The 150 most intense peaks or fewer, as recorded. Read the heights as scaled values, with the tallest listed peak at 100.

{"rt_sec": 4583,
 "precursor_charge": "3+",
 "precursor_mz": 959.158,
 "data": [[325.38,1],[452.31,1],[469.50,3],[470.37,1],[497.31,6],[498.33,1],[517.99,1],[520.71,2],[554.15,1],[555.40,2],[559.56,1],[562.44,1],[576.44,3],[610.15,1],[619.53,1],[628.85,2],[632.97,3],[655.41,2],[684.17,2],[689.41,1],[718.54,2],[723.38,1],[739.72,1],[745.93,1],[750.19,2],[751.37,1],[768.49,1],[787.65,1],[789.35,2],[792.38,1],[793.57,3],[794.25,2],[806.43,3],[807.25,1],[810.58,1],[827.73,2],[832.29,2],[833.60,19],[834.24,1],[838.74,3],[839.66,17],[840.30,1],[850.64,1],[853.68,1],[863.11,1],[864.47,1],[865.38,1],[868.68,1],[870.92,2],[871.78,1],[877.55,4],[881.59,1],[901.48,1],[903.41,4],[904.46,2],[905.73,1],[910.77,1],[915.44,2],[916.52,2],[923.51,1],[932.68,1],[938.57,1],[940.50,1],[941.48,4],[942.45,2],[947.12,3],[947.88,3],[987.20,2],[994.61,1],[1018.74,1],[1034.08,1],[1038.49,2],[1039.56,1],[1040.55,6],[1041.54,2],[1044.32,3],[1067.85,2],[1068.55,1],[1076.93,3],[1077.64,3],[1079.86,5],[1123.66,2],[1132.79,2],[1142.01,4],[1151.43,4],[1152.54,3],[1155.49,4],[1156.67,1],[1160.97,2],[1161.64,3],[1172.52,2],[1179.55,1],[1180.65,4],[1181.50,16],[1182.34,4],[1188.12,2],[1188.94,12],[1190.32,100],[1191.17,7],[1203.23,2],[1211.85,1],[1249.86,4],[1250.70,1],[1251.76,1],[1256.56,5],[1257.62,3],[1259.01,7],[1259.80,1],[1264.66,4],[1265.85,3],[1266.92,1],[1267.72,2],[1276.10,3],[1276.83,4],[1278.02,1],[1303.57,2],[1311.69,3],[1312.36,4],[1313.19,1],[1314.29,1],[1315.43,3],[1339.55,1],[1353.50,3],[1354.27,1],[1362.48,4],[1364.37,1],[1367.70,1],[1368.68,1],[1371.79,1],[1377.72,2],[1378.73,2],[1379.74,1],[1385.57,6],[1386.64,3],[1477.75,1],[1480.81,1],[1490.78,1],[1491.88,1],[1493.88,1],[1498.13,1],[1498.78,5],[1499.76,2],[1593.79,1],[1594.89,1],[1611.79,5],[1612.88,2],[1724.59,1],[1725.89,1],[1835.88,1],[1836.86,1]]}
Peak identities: 497.31 b4, 498.33 b4 isotope, 632.97 b11 2+, 806.43 y14 2+, 833.60 y22-H2O 3+, 839.66 y22 3+, 903.41 y8, 904.46 y8 isotope, 1040.55 y9, 1041.54 y9 isotope, 1142.01 y20 2+, 1151.43 b10, 1152.54 b10 isotope, 1155.49 y10, 1156.67 y10 isotope, 1181.50 y21-NH3 2+ or y21-H2O 2+, 1190.32 y21 2+, 1256.56 y11, 1257.62 y11 isotope, 1264.66 b11, 1265.85 b11 isotope, 1276.10 b22 2+, 1311.69 b23 2+, 1315.43 y23 2+, 1377.72 b12, 1378.73 b12 isotope, 1385.57 y12, 1386.64 y12 isotope, 1498.78 y13, 1499.76 y13 isotope, 1611.79 y14, 1612.88 y14 isotope
Top candidate: FVIHPESNNLIIIETDHNAYTEATK[+6.0201] [very high, 99%]
Molecular formula: C122[13C]6H197N33O42; Calculated monoisotopic mass: 2874.4495 Da; Explained intensity: 53%; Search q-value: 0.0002; From protein: Splicing factor 3B subunit 3 (Sf3b3, Q921M3); Taxon: Mus musculus

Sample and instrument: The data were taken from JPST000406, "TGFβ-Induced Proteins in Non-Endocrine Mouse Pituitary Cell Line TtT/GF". Sample species: Mus musculus. The proteins underwent trypsin digestion. Instrument | LTQ Orbitrap. Fragment m/z values are accurate only to about 0.5.